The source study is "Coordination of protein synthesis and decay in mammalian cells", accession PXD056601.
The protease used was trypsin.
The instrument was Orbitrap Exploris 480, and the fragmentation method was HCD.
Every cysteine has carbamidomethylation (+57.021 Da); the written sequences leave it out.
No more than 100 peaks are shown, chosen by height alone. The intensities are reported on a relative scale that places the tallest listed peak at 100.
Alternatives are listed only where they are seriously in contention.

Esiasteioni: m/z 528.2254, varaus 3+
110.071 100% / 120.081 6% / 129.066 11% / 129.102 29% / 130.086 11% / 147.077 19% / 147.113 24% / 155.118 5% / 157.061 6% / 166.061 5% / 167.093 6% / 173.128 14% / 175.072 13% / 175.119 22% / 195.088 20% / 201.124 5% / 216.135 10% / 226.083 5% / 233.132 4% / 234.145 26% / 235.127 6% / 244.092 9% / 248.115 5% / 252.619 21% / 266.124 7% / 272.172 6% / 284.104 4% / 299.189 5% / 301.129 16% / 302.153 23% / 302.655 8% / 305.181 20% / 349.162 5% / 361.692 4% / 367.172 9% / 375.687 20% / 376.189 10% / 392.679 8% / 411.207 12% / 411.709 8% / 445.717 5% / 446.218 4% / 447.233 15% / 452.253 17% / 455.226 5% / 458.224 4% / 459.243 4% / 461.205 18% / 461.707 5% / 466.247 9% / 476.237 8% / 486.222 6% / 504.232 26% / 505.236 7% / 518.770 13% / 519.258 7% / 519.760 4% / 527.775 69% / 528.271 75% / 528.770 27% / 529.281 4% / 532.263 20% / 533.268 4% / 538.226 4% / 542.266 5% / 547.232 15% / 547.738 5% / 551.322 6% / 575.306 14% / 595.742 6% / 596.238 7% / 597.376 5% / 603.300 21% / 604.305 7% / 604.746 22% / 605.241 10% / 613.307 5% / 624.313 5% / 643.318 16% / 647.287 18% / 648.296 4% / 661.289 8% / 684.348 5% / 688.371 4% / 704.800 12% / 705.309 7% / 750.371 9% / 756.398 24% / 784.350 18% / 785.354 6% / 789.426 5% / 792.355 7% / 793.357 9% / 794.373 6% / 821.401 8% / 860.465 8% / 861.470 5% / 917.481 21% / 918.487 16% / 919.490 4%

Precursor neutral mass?
Take the m/z, subtract 1.00728, multiply what remains by 3, and you get 1581.654 Da.

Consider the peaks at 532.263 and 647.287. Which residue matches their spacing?
Delta = 115.024; match: aspartate (D) (residue mass 115.027).

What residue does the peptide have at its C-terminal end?
Arginine [R].

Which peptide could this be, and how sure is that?
SSSLDGDHHDGYHR
Certainty: very strong, 99%

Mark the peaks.
* 175.119 = y1
* 532.263 = y4
* 647.287 = y5
* 784.350 = y6
* 392.679 = y6(2+)
* 461.205 = y7(2+)
* 604.746 = y10(2+)
* 661.289 = y11(2+)
* 704.800 = y12(2+)
* 175.072 = b2
* 547.232 = b6
* 538.226 = y9-H2O(2+)
* 595.742 = y10-H2O(2+)
* 596.238 = y10-NH3(2+)
* 157.061 = b2-H2O
* 244.092 = b3-H2O
* 147.077 = a2
* 110.071 = Imm-H
* 461.707 = y7(2+) iso1
* 533.268 = y4 iso1
* 648.296 = y5 iso1
* 705.309 = y12(2+) iso1
* 785.354 = y6 iso1
Looks chimeric with: HGATHVFASK/2 at m/z 527.77, with y1 147.113, b2 195.088, y2 234.145, b3 266.124, y3 305.181, b4 367.172, y4 452.253, b5 504.232, y5 551.322, b6 603.300, b7 750.371, y7 789.426, b8 821.401, y8 860.465, y9 917.481